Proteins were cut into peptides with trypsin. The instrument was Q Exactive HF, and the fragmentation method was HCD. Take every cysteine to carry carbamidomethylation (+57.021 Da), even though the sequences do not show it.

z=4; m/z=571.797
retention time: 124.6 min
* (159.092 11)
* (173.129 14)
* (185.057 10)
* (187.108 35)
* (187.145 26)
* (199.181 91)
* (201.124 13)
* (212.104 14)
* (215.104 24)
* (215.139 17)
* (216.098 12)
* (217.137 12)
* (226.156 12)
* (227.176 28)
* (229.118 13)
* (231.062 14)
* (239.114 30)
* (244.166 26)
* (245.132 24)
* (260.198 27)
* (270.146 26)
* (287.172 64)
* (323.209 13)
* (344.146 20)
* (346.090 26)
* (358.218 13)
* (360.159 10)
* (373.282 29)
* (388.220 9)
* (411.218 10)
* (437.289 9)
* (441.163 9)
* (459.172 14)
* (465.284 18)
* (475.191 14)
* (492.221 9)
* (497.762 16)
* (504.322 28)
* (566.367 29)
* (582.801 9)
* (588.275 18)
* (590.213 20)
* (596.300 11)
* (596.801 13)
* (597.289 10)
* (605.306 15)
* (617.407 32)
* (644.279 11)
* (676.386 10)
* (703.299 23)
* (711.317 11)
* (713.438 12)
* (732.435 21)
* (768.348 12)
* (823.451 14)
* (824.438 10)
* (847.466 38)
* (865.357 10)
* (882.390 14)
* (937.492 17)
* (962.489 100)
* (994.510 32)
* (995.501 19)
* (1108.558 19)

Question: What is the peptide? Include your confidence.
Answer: IITHPNFNGNTLDN(+0.98)DIMLIK, high

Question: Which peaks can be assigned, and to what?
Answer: y8 = 962.489; a2 = 199.181; y7 = 847.466; b9 = 994.510; y5 = 617.407; internal-TH = 239.114; y3 = 373.282; y4 = 504.322; b2 = 227.176; y2 = 260.198; internal-DN(+0.98)D = 346.090; y3(2+) = 187.145; internal-IM = 245.132; y6 = 732.435; internal-LDN(+0.98) = 344.146; b10 = 1108.558; b4 = 465.284; internal-IT = 215.139; b8 = 937.492; b9(2+) = 497.762; b11(2+) = 605.306; b7 = 823.451; internal-PN = 212.104; internal-LDN(+0.98)D = 459.172; internal-N(+0.98)DIM = 475.191; internal-DN(+0.98) = 231.062; internal-LD-CO = 201.124; internal-IML = 358.218; b11-H2O(2+) iso1 = 596.801; internal-LD = 229.118; internal-NT = 216.098; internal-IM-CO = 217.137; internal-PNFNGN = 644.279; b11-H2O(2+) = 596.300; b6 = 676.386; internal-DIM = 360.159; a4 = 437.289

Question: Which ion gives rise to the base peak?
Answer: m/z 962.489 is assigned as y8, that is, the last 8 residues (DNDIMLIK), charge 1+.

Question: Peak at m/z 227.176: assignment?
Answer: The ion b2 accounts for m/z 227.176: the first 2 residues (II), charge 1+.